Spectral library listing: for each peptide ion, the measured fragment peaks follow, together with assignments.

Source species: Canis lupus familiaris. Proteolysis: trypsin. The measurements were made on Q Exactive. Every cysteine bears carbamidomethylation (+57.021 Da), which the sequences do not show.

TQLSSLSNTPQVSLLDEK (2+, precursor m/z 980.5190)
101.071;10 "imm. Q" | 119.082;32 | 120.081;20 | 126.055;2 | 129.065;3 | 129.102;20 "y1-H2O" |
130.086;11 "y1-NH3" | 136.076;25 | 147.113;19 "y1" | 157.318;2 | 195.077;17 | 201.123;10 "LS internal" |
202.119;4 "a2" | 212.104;3 "b2-H2O" | 214.155;3 "QL-CO internal" | 226.119;19 "PQ internal" | 230.114;100 "b2" | 234.144;20 |
242.151;8 "QL internal" | 258.145;11 "y2-H2O" | 266.149;3 | 270.145;11 | 276.155;14 "y2" | 284.160;4 |
298.176;4 | 323.172;8 | 325.186;16 "b3-H2O" | 339.165;3 | 343.198;24 "b3" | 367.197;9 |
377.182;3 | 389.145;4 | 391.181;11 "y3" | 394.214;2 | 395.194;4 | 397.207;16 |
412.218;10 "b4-H2O" | 413.210;3 | 430.231;4 "b4" | 464.219;4 | 499.254;3 "b5-H2O" | 502.225;3 |
504.266;13 "y4" | 510.287;3 | 525.305;4 "PQVSL internal" | 551.284;4 | 612.335;4 "b6-H2O" | 617.345;10 "y5" |
704.384;30 "y6" | 705.379;4 | 753.409;11 | 795.343;4 | 803.441;8 | 809.409;3 |
879.422;3 | 879.916;38 | 964.467;4 | 1028.563;46 "y9" | 1030.554;4 | 1102.467;5 |
1128.540;11 | 1129.576;12 | 1130.616;4 | 1243.636;9 | 1249.529;3 | 1313.654;3 "y12-NH3" |
1323.567;4 | 1330.685;20 "y12" | 1331.668;12 | 1362.609;8 | 1618.810;4
ID confidence: 99%

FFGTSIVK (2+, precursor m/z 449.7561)
103.055;4 | 120.081;100 "imm. F" | 129.102;3 "y1-H2O" | 130.087;3 "y1-NH3" | 147.113;4 "y1" | 173.129;1 "SI-CO internal" |
201.124;1 "SI internal" | 210.087;1 | 228.098;4 "GTS-H2O internal" | 246.109;2 "GTS internal" | 246.181;7 "y2" | 267.149;15 "a2" |
295.144;1 "b2" | 313.188;2 | 331.198;2 | 341.182;5 | 359.193;3 "GTSI internal" | 359.263;1 "y3" |
363.024;1 | 375.166;1 | 430.267;1 | 440.251;1 | 446.298;2 "y4" | 478.266;1 |
488.252;1 | 586.355;1 "y6-H2O" | 604.367;13 "y6" | 751.436;5 "y7"
ID confidence: 99%

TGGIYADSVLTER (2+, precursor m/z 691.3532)
112.087;2 "imm. R-NH3" | 115.050;2 "GG internal" | 129.102;2 | 131.082;6 "a2" | 133.086;2 | 136.076;34 "imm. Y" |
143.118;36 "GI-CO internal" | 158.092;2 "y1-NH3" | 159.077;32 "b2" | 171.077;5 | 171.113;2 "GI internal" | 171.138;2 |
175.119;23 "y1" | 198.087;4 "b3-H2O" | 200.139;6 | 207.113;4 "YA-CO internal" | 216.098;96 "b3" | 227.201;3 |
228.134;5 "GGI internal" | 235.108;4 "YA internal" | 249.160;5 "IY-CO internal" | 269.124;1 | 277.155;2 "IY internal" | 283.177;3 |
284.160;2 | 287.136;3 "y2-NH3" | 301.187;54 "a4" | 303.173;1 | 304.161;4 "y2" | 311.171;3 "b4-H2O" |
327.203;1 | 329.182;14 "b4" | 334.140;5 | 334.178;2 "GIY internal" | 350.133;3 "YAD internal" | 355.161;2 |
355.199;1 | 372.227;1 | 373.172;1 "ADSV internal" | 379.162;3 | 388.182;4 "y3-NH3" | 405.211;10 "y3" |
419.231;2 | 437.169;2 "YADS internal" | 446.242;2 | 447.226;3 | 464.251;5 "a5" | 474.235;4 "b5-H2O" |
492.249;2 "b5" | 501.266;4 "y4-NH3" | 517.277;2 | 518.295;11 "y4" | 535.289;2 | 617.363;7 "y5" |
686.386;1 "y6-H2O" | 704.394;42 "y6" | 801.412;2 "y7-H2O" | 802.399;2 "y7-NH3" | 819.421;41 "y7" | 872.443;3 "y8-H2O" |
890.459;62 "y8" | 1035.518;4 "y9-H2O" | 1036.500;3 "y9-NH3" | 1053.522;100 "y9" | 1166.612;4 "y10" | 1223.628;5 "y11"
ID confidence: 99%

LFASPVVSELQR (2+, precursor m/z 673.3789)
101.071;2 "imm. Q" | 120.081;77 "imm. F" | 129.102;2 | 131.082;2 "AS-CO internal" | 136.076;4 | 140.071;4 |
157.098;4 "SP-CO internal" | 158.093;2 "y1-NH3" | 159.077;11 "AS internal" | 167.082;2 "SP-H2O internal" | 169.134;22 "PV-CO internal" | 171.150;2 |
175.119;14 "y1" | 184.108;4 | 185.093;7 "SP internal" | 191.118;4 "FA-CO internal" | 197.129;20 "PV internal" | 199.170;2 |
201.124;2 | 212.103;2 | 219.113;9 "FA internal" | 233.165;94 "a2" | 238.119;2 "ASP-H2O internal" | 254.151;2 |
256.129;2 "ASP internal" | 261.160;74 "b2" | 266.151;3 "SPV-H2O internal" | 275.176;3 | 284.161;6 "SPV internal" | 286.152;4 "y2-NH3" |
288.134;4 "FAS-H2O internal" | 296.196;5 "PVV internal" | 303.175;4 "y2" | 306.144;7 "FAS internal" | 332.197;20 "b3" | 374.210;3 |
383.230;3 "SPVV internal" | 391.235;2 "a4" | 399.236;2 "y3-NH3" | 401.220;3 "b4-H2O" | 416.262;9 "y3" | 419.230;3 "b4" |
464.267;12 "y8++" | 498.776;2 "y9-H2O++" | 507.783;2 "y9++" | 512.274;3 "PVVSE internal" | 545.307;5 "y4" | 549.302;2 |
625.355;3 "PVVSEL internal" | 632.337;31 "y5" | 731.405;34 "y6" | 830.474;16 "y7" | 860.469;1 | 909.520;2 "y8-H2O" |
910.506;3 "y8-NH3" | 927.526;100 "y8" | 996.549;2 "y9-H2O" | 1014.559;32 "y9" | 1017.546;2 | 1067.591;4 "y10-H2O" |
1068.572;2 "y10-NH3" | 1085.595;52 "y10" | 1114.607;3 | 1115.605;5 | 1232.673;4 "y11"
ID confidence: 99%

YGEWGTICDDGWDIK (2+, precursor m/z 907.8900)
101.072;24 | 102.055;19 "imm. E" | 120.081;100 | 129.066;10 | 129.103;22 "y1-H2O" | 130.065;12 |
130.087;21 "y1-NH3" | 132.081;5 | 133.043;10 "imm. C(cam)" | 136.076;73 "imm. Y" | 141.066;5 | 147.113;36 "y1" |
159.079;6 | 159.092;94 "imm. W" | 161.107;4 | 175.119;4 | 183.149;26 | 187.071;6 |
187.087;5 | 187.143;9 | 193.097;10 "a2" | 196.145;22 | 197.129;44 | 201.124;6 |
207.113;15 | 211.145;19 | 214.155;60 | 221.092;64 "b2" | 224.140;22 | 225.124;18 |
242.150;58 | 244.109;6 | 245.129;5 | 254.150;5 | 260.197;37 "y2" | 270.123;10 |
293.161;13 | 294.144;14 | 298.119;6 | 298.176;14 | 310.175;6 | 311.172;67 |
312.154;18 | 316.129;10 | 322.140;11 "a3" | 327.144;11 "WGT-H2O internal" | 329.184;28 | 345.155;5 "WGT internal" |
350.135;57 "b3" | 359.134;16 "DGW internal" | 373.149;11 "GEW internal" | 373.188;11 | 375.224;15 "y3" | 391.093;10 "CDD internal" |
412.232;5 | 413.220;10 | 430.244;11 | 431.228;5 | 438.175;5 | 440.227;13 |
454.229;24 | 458.239;13 "WGTI internal" | 459.229;10 | 474.160;6 "DDGW internal" | 508.216;6 "a4" | 514.248;11 |
536.214;5 "b4" | 561.303;5 "y4" | 565.258;11 | 582.287;12 | 606.193;11 | 618.330;26 "y5" |
670.324;5 | 676.272;6 "b6-H2O" | 733.354;18 "y6" | 749.218;21 | 751.890;12 | 752.395;44 |
809.385;4 | 826.411;97 | 848.374;5 "y7" | 862.299;12 | 937.434;4 | 955.437;11 |
1008.413;42 "y8" | 1009.396;17 | 1020.366;5 | 1042.474;16 | 1121.506;17 | 1122.496;4 |
1129.517;44 | 1222.522;16 | 1242.594;11 | 1261.539;6 | 1279.562;41 "y11" | 1280.543;15 |
1321.638;5 | 1339.659;83 | 1341.614;5 | 1573.730;14
ID confidence: 99%